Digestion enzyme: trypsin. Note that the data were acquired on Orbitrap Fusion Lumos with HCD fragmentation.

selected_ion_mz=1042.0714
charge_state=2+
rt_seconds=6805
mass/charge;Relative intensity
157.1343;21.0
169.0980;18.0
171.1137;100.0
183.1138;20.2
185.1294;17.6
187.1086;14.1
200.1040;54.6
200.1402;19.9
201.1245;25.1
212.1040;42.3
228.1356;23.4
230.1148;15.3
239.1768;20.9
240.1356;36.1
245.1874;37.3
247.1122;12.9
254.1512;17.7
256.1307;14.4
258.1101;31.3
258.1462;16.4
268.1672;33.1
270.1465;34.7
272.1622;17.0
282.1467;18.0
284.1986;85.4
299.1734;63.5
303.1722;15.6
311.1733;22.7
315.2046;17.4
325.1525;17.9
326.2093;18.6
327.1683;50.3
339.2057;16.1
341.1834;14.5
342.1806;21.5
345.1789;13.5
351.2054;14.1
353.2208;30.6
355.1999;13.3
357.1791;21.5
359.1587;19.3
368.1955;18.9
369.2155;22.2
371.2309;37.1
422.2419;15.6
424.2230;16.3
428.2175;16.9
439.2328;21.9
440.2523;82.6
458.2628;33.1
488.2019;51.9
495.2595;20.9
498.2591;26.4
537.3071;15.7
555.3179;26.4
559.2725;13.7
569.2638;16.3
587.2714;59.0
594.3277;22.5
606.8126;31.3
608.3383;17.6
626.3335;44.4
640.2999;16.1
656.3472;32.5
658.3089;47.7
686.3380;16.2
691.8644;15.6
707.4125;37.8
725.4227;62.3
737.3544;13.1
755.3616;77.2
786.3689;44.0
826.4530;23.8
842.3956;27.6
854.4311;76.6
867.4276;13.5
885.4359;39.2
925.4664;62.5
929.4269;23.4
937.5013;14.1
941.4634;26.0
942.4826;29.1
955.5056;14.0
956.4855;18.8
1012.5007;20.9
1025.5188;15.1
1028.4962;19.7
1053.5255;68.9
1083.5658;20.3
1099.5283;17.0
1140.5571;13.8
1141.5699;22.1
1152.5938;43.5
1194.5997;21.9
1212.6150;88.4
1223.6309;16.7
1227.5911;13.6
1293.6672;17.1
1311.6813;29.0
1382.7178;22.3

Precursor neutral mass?
By the relation M = (m/z − 1.00728) × 2, M is 2082.128 Da.

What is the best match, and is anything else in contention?
AVLSSPAVTEQEVAQVASAIL
Confidence: 99%
Also possible: n/a

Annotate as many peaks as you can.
[(171.1137, "b2+"), (212.1040, "internal-ASA-H2O"), (230.1148, "internal-ASA"), (240.1356, "internal-VAS-H2O"), (245.1874, "y2+"), (254.1512, "internal-AVT-H2O"), (256.1307, "internal-SPA"), (258.1462, "internal-VAS"), (268.1672, "internal-PAV"), (272.1622, "internal-AVT"), (284.1986, "b3+"), (299.1734, "internal-VAQ"), (353.2208, "b4-H2O+"), (355.1999, "internal-SPAV"), (357.1791, "internal-QEV"), (359.1587, "internal-TEQ"), (369.2155, "internal-PAVT"), (371.2309, "b4+"), (428.2175, "internal-QEVA"), (440.2523, "b5-H2O+"), (458.2628, "b5+"), (488.2019, "internal-TEQE"), (498.2591, "internal-PAVTE"), (537.3071, "b6-H2O+"), (555.3179, "b6+"), (608.3383, "b7-H2O+"), (707.4125, "b8-H2O+"), (725.4227, "b8+"), (937.5013, "b10-H2O+"), (955.5056, "b10+"), (1083.5658, "b11+"), (1194.5997, "b12-H2O+"), (1212.6150, "b12+"), (1293.6672, "b13-H2O+"), (1311.6813, "b13+"), (1382.7178, "b14+")]

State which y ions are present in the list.
y2.

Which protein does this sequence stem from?
Laminin subunit beta-3 (LAMB3, Q13751), residues 636 to 656.

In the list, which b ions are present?
b2, b3, b4, b5, b6, b8, b10, b11, b12, b13 and b14.

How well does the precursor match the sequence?
Calculation gives m/z 1042.0677, hence an error of +3.5 ppm.